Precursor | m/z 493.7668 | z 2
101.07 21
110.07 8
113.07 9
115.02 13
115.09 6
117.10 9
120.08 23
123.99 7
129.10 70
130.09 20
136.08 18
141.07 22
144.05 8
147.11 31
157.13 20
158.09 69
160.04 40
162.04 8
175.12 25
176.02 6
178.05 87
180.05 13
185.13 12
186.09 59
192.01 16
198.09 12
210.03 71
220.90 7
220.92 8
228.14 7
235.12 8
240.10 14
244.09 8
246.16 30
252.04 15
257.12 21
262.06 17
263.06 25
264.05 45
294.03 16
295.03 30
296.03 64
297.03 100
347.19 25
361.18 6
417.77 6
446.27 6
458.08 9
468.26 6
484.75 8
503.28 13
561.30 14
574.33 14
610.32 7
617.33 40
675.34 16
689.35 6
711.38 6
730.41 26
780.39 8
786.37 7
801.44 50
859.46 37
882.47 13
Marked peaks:
| m/z | ion |
|---|---|
| 129.10 | y1-H2O |
| 158.09 | a2 |
| 186.09 | b2 |
| 801.44 | y8 |
| 617.33 | y6 |
| 147.11 | y1 |
| 730.41 | y7 |
| 347.19 | y3 |
| 257.12 | b3 |
| 130.09 | y1-NH3 |
| 240.10 | b3-NH3 |
| 503.28 | y5 |
| 484.75 | prec-H2O(2+) |
| 228.14 | int. GVA |
| 446.27 | y4 |
| 711.38 | b8 |
Candidate sequences:
1) NAALNGVAEK (confidence 99%)
Modified residues: none; Elemental formula: C41H71N13O15; Share of listed intensity explained: 32%; Backbone bonds with an ion: 8 of 9

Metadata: The proteins had been digested by trypsin. Tandem mass spectra were obtained on Orbitrap Fusion. Where isotope peaks gave a fragment's charge, it was converted to its singly charged m/z.